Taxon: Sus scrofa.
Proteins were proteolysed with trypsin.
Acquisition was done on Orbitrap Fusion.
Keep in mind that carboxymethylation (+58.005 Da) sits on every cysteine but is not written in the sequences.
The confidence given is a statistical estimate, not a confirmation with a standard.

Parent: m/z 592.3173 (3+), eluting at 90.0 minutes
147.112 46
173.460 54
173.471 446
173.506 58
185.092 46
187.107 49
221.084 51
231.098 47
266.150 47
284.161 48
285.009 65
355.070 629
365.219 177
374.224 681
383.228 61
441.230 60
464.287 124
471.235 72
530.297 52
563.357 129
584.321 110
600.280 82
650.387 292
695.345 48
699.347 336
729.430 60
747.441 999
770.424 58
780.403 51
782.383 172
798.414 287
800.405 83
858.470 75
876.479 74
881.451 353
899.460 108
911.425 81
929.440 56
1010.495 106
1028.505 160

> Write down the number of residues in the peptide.
The peptide is 16 residues long.

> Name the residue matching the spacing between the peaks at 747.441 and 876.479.
Here the gap is 129.038, a match for glutamate (E) with its residue mass of 129.043.

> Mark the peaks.
147.112 is y1, 365.219 is y3, 464.287 is y4, 563.357 is y5, 650.387 is y6, 747.441 is y7, 374.224 is y7^2, 876.479 is y8, 187.107 is b2, 471.235 is b4, 584.321 is b5, 699.347 is b6, 798.414 is b7, 899.460 is b8, 1028.505 is b9, 729.430 is y7-H2O, 858.470 is y8-H2O, 780.403 is b7-H2O, 881.451 is b8-H2O, 441.230 is b8-H2O^2, 1010.495 is b9-H2O, 770.424 is a7, 185.092 is int PS, 231.098 is int TE, 266.150 is int PSV-H2O, 284.161 is int PSV, 383.228 is int PSVV, 530.297 is int PSVVF

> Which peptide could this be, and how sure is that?
VSFHLDVTEPSVVFAK (0.99)

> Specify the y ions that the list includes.
y1, y3, y4, y5, y6, y7 and y8.